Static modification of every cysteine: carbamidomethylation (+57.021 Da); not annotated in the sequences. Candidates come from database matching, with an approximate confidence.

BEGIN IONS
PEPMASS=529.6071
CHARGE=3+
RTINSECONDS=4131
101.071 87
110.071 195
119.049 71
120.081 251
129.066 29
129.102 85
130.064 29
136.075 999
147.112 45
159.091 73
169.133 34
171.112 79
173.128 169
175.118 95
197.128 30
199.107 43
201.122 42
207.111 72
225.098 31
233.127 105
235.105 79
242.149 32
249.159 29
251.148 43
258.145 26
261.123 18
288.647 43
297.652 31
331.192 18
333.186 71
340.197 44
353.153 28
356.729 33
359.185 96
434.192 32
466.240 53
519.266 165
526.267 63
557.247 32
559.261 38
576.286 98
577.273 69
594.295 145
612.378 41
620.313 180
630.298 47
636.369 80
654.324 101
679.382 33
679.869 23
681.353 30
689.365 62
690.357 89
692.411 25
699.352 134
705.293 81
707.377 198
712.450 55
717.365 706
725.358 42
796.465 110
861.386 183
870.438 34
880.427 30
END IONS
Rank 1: QLHSQLYPTWSAR
Reliability: confident, 99%
Modified residues: none; Calculated mass: 1585.8001 Da; Explained intensity: 67%; Backbone bonds with an ion: 9 of 12; From protein: Transcription factor 7-like 1 (TCF7L1, Q9HCS4); Taxon: Homo sapiens; Neutral mass: 1585.799 Da; Order not fixed by the main ion series: Q1-L2, H3-S4, S11-A12
Annotation: y1 at 175.118; y3 at 333.186; y4 at 519.266; y5 at 620.313; y6 at 717.365; y6 2+ at 359.185; y7 at 880.427; b2 at 242.149; b4 at 466.240; b5 at 594.295; b5 2+ at 297.652; b6 at 707.377; b7 at 870.438; y6-H2O at 699.352; b5-H2O at 576.286; b5-NH3 at 577.273; b5-H2O 2+ at 288.647; b6-H2O at 689.365; b6-NH3 at 690.357; b9-NH3 2+ at 526.267; a1 at 101.071; a6 at 679.382; int PT-CO at 171.112; int PT at 199.107; int HS at 225.098; int YP-CO at 233.127; int LH at 251.148; int YP at 261.123; int HSQ at 353.153; H immonium at 110.071; Y immonium at 136.075; W immonium at 159.091

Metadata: The sample analysed here came from Homo sapiens. Sample details: material: cultured cells; method: SILAC triplex (light, medium, heavy), Q Exactive HCD DDA; mixed cell types: embryonic stem cells, embryonic stem cell-derived MSC, bone marrow-derived MSC; extract: chromatin-bound protein fraction; fraction: 12. The digestion used trypsin. Fragmentation used: HCD.